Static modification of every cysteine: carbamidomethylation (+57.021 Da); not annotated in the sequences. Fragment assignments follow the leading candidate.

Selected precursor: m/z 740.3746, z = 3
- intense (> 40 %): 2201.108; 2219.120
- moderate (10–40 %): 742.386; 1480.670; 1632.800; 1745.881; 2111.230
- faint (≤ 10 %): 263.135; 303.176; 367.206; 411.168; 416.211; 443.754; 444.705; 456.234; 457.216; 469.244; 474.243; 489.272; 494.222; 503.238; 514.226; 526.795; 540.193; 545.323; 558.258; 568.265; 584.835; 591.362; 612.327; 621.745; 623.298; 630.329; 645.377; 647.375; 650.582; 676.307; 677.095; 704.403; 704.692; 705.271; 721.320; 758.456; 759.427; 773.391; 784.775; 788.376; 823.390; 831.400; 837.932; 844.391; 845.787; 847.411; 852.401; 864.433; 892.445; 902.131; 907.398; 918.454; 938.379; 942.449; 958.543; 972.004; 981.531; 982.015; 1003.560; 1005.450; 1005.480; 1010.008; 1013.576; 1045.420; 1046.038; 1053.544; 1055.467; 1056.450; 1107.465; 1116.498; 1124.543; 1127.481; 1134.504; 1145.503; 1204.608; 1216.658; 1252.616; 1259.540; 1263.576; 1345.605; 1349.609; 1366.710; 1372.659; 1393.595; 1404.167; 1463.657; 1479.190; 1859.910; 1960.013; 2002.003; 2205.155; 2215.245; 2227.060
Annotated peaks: 2219.120 -> prec, 1632.800 -> y15, 1745.881 -> y16, 457.216 -> b3-NH3, 1349.609 -> y12, 1960.013 -> y17, 1046.038 -> y18^2, 918.454 -> y8, 1005.480 -> y9, 474.243 -> b3, 864.433 -> y16-H2O^2, 1134.504 -> y10, 456.234 -> b3-H2O, 503.238 -> y9^2, 847.411 -> y7, 1116.498 -> y10-H2O, 972.004 -> y17-NH3^2
Match: QMK(+86.04)LGLLSQESADGYSHLR (90%)
Modified residues: hydroxyisobutyrylation on K3; Calculated mass: 2218.1052 Da; Share of listed intensity explained: 41%; Bonds covered: 9 of 18; Protein: Ankycorbin (Rai14, Q9EP71); Position in protein: 506-524; Protein's organism: Mus musculus

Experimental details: Species sampled: Mus musculus. Experimental condition: material: kidney. The digest was prepared with trypsin. The mass spectrometer was timsTOF Pro. Note that fragments of known charge are reported as if singly charged.